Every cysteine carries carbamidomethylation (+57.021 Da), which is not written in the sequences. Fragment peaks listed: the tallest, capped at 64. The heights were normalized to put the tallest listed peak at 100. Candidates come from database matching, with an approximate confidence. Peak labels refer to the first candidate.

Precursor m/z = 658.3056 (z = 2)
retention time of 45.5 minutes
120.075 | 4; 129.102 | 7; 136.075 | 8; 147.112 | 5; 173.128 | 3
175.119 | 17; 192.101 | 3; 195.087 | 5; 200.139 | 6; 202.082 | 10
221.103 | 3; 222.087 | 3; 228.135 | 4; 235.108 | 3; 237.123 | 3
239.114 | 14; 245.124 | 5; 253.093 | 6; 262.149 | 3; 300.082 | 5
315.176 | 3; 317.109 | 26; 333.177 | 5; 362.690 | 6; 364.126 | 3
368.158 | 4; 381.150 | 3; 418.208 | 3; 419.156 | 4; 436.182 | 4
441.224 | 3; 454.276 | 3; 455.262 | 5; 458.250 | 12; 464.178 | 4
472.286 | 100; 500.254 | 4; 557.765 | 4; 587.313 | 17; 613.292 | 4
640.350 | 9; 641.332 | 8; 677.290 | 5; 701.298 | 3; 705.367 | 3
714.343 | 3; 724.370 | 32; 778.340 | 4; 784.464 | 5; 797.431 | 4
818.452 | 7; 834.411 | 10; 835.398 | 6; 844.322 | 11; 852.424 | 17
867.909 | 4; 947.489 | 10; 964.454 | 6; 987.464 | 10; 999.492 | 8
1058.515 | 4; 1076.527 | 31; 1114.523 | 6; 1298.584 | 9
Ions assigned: 175.119: y1 +R, 262.149: y2 +S, 472.286: y4 +PL, 587.313: y5 +D, 724.370: y6 +H, 362.690: y6++, 852.424: y7 +Q, 999.492: y8 +F, 500.254: y8++, 1114.523: y9 +D, 557.765: y9++, 202.082: b2 +SN, 317.109: b3 +D, 464.178: b4 +F, 844.322: b7 +QHD, 245.124: y2-NH3, 454.276: y4-H2O, 455.262: y4-NH3, 835.398: y7-NH3, 418.208: y7-NH3++, 300.082: b3-NH3, 436.182: a4, 253.093: HD internal, 381.150: QHD internal
Putative IDs:
1) SNDFQHDPLSR: confident, 99%
Mods: none
Error: +1.0 ppm
Matched intensity: 55%
Bond coverage: 8 of 10
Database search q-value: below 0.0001
Measured neutral mass: 1314.597 Da
Residues whose order the peaks leave open: S1-N2, P8-L9

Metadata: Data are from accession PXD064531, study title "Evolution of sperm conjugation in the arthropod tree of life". Experimental condition: organism: Cuerna striata; material: spermatostyles (pooled from several males); extract: SDS-PAGE gel slice, in-gel tryptic digest; fraction: gel slice 3. Protein cleavage by trypsin. The instrument in this experiment was Orbitrap Fusion Lumos.